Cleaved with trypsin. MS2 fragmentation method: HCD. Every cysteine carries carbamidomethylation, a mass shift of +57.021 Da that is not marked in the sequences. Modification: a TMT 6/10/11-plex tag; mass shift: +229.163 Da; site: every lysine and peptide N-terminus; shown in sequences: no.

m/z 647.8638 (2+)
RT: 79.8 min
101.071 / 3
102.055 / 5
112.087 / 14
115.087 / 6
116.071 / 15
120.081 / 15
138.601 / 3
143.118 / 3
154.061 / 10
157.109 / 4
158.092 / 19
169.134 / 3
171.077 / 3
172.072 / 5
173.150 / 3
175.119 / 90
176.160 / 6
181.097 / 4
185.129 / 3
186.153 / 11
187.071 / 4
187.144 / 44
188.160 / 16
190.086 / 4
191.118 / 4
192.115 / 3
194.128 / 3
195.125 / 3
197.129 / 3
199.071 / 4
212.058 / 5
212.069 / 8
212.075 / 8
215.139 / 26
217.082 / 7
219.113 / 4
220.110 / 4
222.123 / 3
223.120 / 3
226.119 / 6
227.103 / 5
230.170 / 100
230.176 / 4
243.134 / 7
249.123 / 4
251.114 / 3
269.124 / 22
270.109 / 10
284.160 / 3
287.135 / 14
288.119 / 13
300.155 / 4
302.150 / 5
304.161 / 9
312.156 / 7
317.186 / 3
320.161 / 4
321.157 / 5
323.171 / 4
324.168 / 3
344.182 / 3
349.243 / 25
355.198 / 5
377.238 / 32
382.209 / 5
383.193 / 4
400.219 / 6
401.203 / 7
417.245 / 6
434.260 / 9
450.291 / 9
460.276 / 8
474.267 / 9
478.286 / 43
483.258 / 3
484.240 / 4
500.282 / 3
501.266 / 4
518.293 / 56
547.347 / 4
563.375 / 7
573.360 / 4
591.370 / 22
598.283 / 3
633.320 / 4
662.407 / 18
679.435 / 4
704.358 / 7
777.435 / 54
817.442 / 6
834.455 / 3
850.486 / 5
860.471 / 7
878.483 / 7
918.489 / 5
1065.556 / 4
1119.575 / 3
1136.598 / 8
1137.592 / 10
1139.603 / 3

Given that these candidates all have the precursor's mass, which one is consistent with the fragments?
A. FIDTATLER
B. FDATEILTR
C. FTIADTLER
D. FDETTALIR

C

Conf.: 99%
Peak assignments:
m/z 175.119: y1
m/z 304.161: y2
m/z 417.245: y3
m/z 518.293: y4
m/z 633.320: y5
m/z 704.358: y6
m/z 817.442: y7
m/z 918.489: y8
m/z 377.238: b1
m/z 478.286: b2
m/z 591.370: b3
m/z 662.407: b4
m/z 777.435: b5
m/z 878.483: b6
m/z 157.109: y1-H2O
m/z 158.092: y1-NH3
m/z 287.135: y2-NH3
m/z 400.219: y3-NH3
m/z 500.282: y4-H2O
m/z 501.266: y4-NH3
m/z 460.276: b2-H2O
m/z 573.360: b3-H2O
m/z 860.471: b6-H2O
m/z 349.243: a1
m/z 450.291: a2
m/z 563.375: a3
m/z 850.486: a6
m/z 185.129: internal IA
m/z 187.071: internal AD
m/z 187.144: internal TI-CO
m/z 197.129: internal TI-H2O
m/z 199.071: internal DT-H2O
m/z 215.139: internal TI
m/z 217.082: internal DT
m/z 243.134: internal LE
m/z 270.109: internal ADT-H2O
m/z 288.119: internal ADT
m/z 300.155: internal IAD
m/z 344.182: internal TLE
m/z 401.203: internal TIAD
m/z 102.055: E immonium
m/z 112.087: R-NH3 immonium
m/z 120.081: F immonium
m/z 230.170: cleaved tag